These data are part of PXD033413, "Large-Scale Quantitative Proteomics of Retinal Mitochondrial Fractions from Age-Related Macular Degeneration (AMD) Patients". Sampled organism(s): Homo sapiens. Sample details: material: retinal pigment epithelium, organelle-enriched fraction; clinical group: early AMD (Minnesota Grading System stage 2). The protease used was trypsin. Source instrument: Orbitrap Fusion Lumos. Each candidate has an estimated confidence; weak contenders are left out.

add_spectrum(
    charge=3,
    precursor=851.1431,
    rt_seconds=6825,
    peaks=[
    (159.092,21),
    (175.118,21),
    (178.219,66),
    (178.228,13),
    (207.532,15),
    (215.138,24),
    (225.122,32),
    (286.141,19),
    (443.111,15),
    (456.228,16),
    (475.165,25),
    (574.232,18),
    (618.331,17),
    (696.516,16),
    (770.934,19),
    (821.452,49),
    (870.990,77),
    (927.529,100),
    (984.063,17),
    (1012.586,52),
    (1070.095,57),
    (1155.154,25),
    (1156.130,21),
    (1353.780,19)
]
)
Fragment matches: y1 +R at 175.118, y15^2 at 770.934, y16^2 +T at 821.452, y17^2 +V at 870.990, y18^2 +I at 927.529, y19^2 +L at 984.063, y20^2 +G at 1012.586, y21^2 +D at 1070.095, y23^2 +GI at 1155.154, b2-H2O at 225.122, a2 at 215.138, int(GID) at 286.141
Call: ELGIDGLIVTNTTVSRPAGLQGALR, 90%
Theoretical neutral mass: 2550.4129 Da
Precursor error: -2.1 ppm
Backbone bonds with an ion: 9 of 24
Taxon: Homo sapiens
Measured neutral mass: 2550.407 Da